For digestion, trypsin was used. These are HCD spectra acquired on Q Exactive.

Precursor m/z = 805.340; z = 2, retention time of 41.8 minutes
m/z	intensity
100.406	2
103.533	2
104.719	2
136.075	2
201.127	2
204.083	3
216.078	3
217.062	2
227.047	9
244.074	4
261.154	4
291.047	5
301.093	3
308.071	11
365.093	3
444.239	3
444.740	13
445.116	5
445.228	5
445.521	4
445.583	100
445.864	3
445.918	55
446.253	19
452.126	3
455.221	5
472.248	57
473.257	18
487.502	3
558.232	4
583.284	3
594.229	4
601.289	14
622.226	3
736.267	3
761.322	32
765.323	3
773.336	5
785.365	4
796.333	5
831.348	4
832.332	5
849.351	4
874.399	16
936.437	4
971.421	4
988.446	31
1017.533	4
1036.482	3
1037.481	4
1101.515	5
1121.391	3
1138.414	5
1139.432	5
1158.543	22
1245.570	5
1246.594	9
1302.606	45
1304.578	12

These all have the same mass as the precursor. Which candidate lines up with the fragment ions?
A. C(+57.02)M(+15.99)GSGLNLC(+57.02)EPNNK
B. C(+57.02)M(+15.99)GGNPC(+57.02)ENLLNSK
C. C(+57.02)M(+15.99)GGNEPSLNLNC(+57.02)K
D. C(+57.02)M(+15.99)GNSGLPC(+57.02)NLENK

A, namely C(+57.02)M(+15.99)GSGLNLC(+57.02)EPNNK. Series b and y, matched ions: 17 for A, 4 for B, 4 for C and 7 for D.

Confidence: 0.99
Ions assigned: b2-CH4SO = 244.074, y2 = 261.154, b3-CH4SO = 301.093, b2 = 308.071, b3 = 365.093, b4 = 452.126, y4-NH3 = 455.221, y4 = 472.248, b6-CH4SO = 558.232, y5-H2O = 583.284, a6 = 594.229, y5 = 601.289, b6 = 622.226, b7 = 736.267, y6 = 761.322, precursor-CH4SO++ = 773.336, precursor-H2O++ = 796.333, b8-H2O = 831.348, b8-NH3 = 832.332, b8 = 849.351, y7 = 874.399, y8-NH3 = 971.421, y8 = 988.446, y9 = 1101.515, b10-NH3 = 1121.391, b10 = 1138.414, y10 = 1158.543, y11 = 1245.570, y12 = 1302.606